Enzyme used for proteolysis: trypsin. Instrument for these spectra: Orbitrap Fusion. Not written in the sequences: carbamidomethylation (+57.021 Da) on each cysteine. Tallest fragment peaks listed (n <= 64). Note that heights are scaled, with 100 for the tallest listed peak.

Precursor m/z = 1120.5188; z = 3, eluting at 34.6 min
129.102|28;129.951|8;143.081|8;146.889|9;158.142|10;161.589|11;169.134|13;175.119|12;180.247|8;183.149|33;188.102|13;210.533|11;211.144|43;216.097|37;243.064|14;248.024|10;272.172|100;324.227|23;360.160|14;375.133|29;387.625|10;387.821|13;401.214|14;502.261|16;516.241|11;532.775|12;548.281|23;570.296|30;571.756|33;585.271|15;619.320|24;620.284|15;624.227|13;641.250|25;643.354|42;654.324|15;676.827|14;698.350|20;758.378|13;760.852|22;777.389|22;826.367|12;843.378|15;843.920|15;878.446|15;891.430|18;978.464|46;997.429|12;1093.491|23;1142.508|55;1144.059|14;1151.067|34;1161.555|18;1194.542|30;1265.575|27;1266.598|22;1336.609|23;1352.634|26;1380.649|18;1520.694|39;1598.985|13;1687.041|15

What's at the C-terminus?
R = arginine.

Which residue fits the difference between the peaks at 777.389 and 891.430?
The residue mass of asparagine (N) is 114.043, which matches the gap of 114.041.

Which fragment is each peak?
y1 +R 175.119, y2 +P 272.172, y3 +E 401.214, y4 +F 548.281, y5 +A 619.320, y7 +GT 777.389, y8 +N 891.430, y9 +S 978.464, y10 +D 1093.491, y11 +T 1194.542, y12 +A 1265.575, y13 +A 1336.609, y15 +PS 1520.694, y15²⁺ 760.852, b2 +NT 216.097, b5 +TGK 502.261, b8 +PED 843.378, b11 +GNQ 1142.508, b11²⁺ 571.756, b12²⁺ +P 620.284, b13 +L 1352.634, b13²⁺ 676.827, b10-NH3 997.429, a2 188.102, internal-AA 143.081, internal-PL-CO 183.149, internal-PL 211.144, internal-PLI 324.227, internal-IMD 360.160, internal-MDQ 375.133, internal-PLIMD 570.296, internal-PEDGNQ 641.250, internal-PLIMDQ 698.350

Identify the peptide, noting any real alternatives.
NTTGKPEDGNQPLIMDQPSAATDSNGTAFEPR
Estimated confidence: confident

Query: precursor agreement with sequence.
The error is -0.8 ppm, given a calculated m/z of 1120.5197.

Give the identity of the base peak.
At m/z 272.172: y2, corresponding to the last 2 residues (PR), charge 1+.

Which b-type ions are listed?
b2, b5, b8, b11, b12 and b13.